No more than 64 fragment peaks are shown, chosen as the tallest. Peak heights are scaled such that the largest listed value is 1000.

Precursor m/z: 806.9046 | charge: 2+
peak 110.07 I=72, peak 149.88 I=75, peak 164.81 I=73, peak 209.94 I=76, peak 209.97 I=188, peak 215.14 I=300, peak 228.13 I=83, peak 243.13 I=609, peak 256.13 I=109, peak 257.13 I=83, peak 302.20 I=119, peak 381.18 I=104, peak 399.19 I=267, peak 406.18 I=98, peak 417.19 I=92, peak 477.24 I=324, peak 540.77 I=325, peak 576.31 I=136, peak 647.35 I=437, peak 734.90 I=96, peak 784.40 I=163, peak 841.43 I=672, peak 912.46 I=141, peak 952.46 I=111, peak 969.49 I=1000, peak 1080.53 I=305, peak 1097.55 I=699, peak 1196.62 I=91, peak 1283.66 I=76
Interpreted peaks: y4 (477.24) | y5 (576.31) | y6 (647.35) | y7 (784.40) | y8 (841.43) | y9 (912.46) | y10 (969.49) | y11 (1097.55) | y12 (1196.62) | y13 (1283.66) | b2 (243.13) | b4 (417.19) | y10-NH3 (952.46) | y11-NH3 (1080.53) | y11-NH3^2 (540.77) | b4-H2O (399.19) | a2 (215.14) | internal VQ (228.13) | internal QGA (257.13) | Imm-H (110.07)
Assignment: LESSVQGAGHAVSNTR 0.99
Precursor mass error: -1.1 ppm
Explained intensity: 86%
Protein: Peptidase M16C associated domain-containing protein (PHATRDRAFT_232, B7FSD7)
Taxon: Phaeodactylum tricornutum
Measured neutral mass: 1611.795 Da
Residues the ladder does not order: L1-E2, S13-R16

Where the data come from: This sample is of Phaeodactylum tricornutum origin. Sample conditions: strain: Pt1 CCMP2561; material: cells; time: 7 days. Cleaved with trypsin. Instrument: Q Exactive HF; fragmentation: HCD.